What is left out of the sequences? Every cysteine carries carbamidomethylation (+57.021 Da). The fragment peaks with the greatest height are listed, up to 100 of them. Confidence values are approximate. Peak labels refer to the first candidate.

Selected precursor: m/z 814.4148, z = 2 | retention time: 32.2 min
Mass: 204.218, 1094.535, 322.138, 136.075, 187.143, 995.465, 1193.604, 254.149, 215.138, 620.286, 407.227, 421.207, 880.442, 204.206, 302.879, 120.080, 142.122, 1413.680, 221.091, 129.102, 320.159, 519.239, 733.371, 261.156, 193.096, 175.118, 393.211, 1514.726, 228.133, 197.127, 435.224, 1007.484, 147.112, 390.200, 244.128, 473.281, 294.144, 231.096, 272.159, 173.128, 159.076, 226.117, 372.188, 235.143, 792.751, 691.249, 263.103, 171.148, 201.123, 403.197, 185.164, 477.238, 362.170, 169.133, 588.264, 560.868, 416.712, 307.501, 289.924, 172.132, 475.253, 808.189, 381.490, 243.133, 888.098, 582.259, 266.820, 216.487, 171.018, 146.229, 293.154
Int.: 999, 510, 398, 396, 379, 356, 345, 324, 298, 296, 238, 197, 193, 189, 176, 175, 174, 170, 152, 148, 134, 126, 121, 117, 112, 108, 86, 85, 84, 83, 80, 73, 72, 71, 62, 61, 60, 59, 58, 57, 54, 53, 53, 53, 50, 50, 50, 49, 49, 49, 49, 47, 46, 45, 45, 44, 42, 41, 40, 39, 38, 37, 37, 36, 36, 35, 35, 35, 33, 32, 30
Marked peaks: y1 at 147.112, y2 at 261.156, y3 at 390.200, y4 at 519.239, y5 at 620.286, y6 at 733.371, y7 at 880.442, y8 at 995.465, y9 at 1094.535, y10 at 1193.604, y12 at 1413.680, y13 at 1514.726, b2 at 215.138, b3 at 272.159, b4 at 435.224, y1-H2O at 129.102, y2-NH3 at 244.128, y3-H2O at 372.188, b2-H2O at 197.127, b3-H2O at 254.149, a2 at 187.143, a4 at 407.227, int TG at 159.076, int GY-CO at 193.096, int GY at 221.091, int TE at 231.096, int DF at 263.103, int GYV at 320.159, int TGY at 322.138, int VDF at 362.170, int TGYV at 421.207, int VDFL at 475.253, Imm-F at 120.080, Imm-Y at 136.075
Interpretation: ITGYVVDFLTEENK
How sure: 0.99
PTMs: none | Monoisotopic mass: 1626.8141 Da | Matched intensity: 65% | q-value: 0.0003 | Protein match: Titin (Ttn, A2ASS6) | Residues: 21704-21717

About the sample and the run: organism=Mus musculus. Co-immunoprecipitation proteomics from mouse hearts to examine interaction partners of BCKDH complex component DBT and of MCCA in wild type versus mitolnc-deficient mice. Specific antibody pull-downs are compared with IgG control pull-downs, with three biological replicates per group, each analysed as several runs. Sample details: genotype: wild type; treatment: anti-MCCA antibody pull-down. The sample was digested using trypsin. Instrument: Q Exactive (fragmentation by HCD).